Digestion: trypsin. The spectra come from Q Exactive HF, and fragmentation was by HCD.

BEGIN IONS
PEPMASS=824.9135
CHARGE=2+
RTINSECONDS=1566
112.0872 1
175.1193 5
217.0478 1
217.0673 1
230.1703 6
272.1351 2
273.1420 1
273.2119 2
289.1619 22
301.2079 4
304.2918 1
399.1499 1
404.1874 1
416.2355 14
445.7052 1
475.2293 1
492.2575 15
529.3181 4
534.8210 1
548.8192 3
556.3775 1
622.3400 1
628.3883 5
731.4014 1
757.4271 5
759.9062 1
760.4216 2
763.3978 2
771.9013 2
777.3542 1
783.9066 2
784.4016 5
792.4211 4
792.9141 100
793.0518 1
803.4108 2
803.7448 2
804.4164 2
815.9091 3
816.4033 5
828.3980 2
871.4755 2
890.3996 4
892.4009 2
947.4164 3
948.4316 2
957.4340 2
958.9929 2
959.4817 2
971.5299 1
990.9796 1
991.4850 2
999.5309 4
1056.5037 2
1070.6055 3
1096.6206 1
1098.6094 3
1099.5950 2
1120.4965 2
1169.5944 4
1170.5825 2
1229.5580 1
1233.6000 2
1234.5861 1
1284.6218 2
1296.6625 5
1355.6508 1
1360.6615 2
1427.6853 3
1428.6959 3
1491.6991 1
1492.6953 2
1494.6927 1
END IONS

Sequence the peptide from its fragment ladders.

The precursor appears at m/z 824.9135 with charge 2+; its neutral mass is 1647.812 Da.

Stepping through the y ions from the C-terminus, beginning from water plus a proton (19.018):
y1 175.1193: +156.1015 = R
y2 289.1619: +114.0426 = N
y3 404.1874: +115.0255 = D
y ion 892.4009: +488.2135 = a gap, not read here
y ion 1120.4965: +228.0956 = a gap (could be D + L/I, or E + V, or M + P, or N + N, in either order)
y ion 1233.6000: +113.1035 = L/I
From the end of the y ladder to the whole peptide (MH+): 415.22 = a gap (could be A + D, or E + G, after taking off the terminal +229.16, in either order)

b series, read from the N-terminus, starting from a proton (1.007):
b1 301.2079: +300.2006 = A with the terminal +229.16
b2 416.2355: +115.0276 = D
b3 529.3181: +113.0826 = L/I
b4 628.3883: +99.0702 = V
b5 757.4271: +129.0388 = E
b6 871.4755: +114.0484 = N
b7 999.5309: +128.0554 = Q
b8 1098.6094: +99.0785 = V
b10 1360.6615: +262.0521 = a gap (could be D + M(+15.99), in either order)
How far from the last b ion to MH+ minus water? 270.15 = a gap (could be N + R, in either order)

The complement of y 404.1874 lies 147.03 from b 1098.6094: M(+15.99)

(+229.16)-ADIVENQVM(+15.99)DNR is the matched peptide, and its calculated mass is 1647.809 Da. The ladders do not distinguish L from I.

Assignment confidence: very high
Ion assignments: 112.0872 imm(R-NH3), 175.1193 y1+, 230.1703 cleaved tag, 272.1351 y2-NH3+, 273.2119 a1+, 289.1619 y2+, 301.2079 b1+, 404.1874 y3+, 416.2355 b2+, 529.3181 b3+, 628.3883 b4+, 757.4271 b5+, 792.9141 precursor-CH4SO++, 815.9091 precursor-H2O++, 816.4033 precursor-NH3++, 828.3980 y7-CH4SO+, 871.4755 b6+, 892.4009 y7+, 957.4340 y8-CH4SO+, 999.5309 b7+, 1056.5037 y9-CH4SO+, 1070.6055 a8+, 1098.6094 b8+, 1120.4965 y9+, 1169.5944 y10-CH4SO+, 1233.6000 y10+, 1284.6218 y11-CH4SO+, 1296.6625 b10-CH4SO+, 1360.6615 b10+